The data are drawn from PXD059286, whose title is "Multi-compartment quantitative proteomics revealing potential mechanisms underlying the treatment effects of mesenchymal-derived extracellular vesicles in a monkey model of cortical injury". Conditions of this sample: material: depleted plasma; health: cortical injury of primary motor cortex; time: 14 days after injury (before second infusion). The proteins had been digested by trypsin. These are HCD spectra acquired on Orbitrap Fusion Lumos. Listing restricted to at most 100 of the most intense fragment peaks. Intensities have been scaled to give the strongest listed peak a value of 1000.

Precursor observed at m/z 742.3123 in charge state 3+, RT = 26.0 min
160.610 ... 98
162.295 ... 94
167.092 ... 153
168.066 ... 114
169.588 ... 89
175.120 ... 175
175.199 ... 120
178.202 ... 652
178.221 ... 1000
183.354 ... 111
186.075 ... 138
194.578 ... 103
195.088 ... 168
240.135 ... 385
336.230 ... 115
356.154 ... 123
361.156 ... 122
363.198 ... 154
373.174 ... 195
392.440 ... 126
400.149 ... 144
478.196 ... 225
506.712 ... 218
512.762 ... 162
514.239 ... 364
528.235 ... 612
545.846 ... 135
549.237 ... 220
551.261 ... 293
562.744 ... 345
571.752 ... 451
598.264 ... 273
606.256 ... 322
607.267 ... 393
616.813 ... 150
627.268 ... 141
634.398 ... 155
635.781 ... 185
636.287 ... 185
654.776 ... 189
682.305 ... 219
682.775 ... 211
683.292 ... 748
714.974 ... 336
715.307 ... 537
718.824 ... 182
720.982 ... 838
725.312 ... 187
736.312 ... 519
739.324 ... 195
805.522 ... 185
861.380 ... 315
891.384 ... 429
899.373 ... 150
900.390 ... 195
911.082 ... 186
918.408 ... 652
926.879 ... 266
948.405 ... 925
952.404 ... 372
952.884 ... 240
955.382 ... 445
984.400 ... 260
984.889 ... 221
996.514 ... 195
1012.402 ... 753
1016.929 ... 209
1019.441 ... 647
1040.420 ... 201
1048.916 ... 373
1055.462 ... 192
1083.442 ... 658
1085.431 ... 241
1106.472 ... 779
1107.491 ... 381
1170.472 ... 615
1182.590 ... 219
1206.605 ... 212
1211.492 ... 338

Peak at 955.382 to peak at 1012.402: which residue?
The step is 57.020; glycine (G) has residue mass 57.021 and matches it.

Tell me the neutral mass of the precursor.
2223.915 Da = 3 × (m/z − 1.00728).

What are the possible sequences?
KEDSC[Carbamidomethyl]QLGHSAGPC[Carbamidomethyl]M[Oxidation]GMTSR
Confidence: 95%
Not ruled out: KEDSC[Carbamidomethyl]QLGHSAGPC[Carbamidomethyl]MGM[Oxidation]TSR [5%]
Too few site-determining ions to place the modification firmly.

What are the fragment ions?
GH-CO internal 167.092, y1 175.120, GH internal 195.088, b2-H2O 240.135, y3 363.198, b3 373.174, y8^2 478.196, y9^2 506.712, b9^2 528.235, y5 551.261, b10-H2O^2 562.744, b10^2 571.752, b11-H2O^2 598.264, b11^2 607.267, b12-NH3^2 627.268, b12^2 635.781, b12^2 iso1 636.287, y13^2 682.775, prec-CH4SO^3 720.982, prec-H2O^3 736.312, y14^2 739.324, b7 861.380, y8-CH4SO 891.384, b8-H2O 900.390, b8 918.408, y17^2 926.879, y9-CH4SO 948.405, y18-CH4SO^2 952.404, y8 955.382, y18^2 984.400, y9 1012.402, y10-CH4SO 1019.441, y19-NH3^2 1040.420, y19^2 1048.916, b9 1055.462, y10 1083.442, y11-CH4SO 1106.472, y11 1170.472

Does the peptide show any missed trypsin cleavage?
After K1; 1 in total.

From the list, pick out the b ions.
b3, b7, b8, b9, b10, b11 and b12.

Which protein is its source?
Protein AMBP (AMBP, A0A5F8A822), residues 227 to 246; it is shared, with other genes numbering 1.

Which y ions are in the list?
y1, y3, y5, y8, y9, y10, y11, y13, y14, y17, y18 and y19.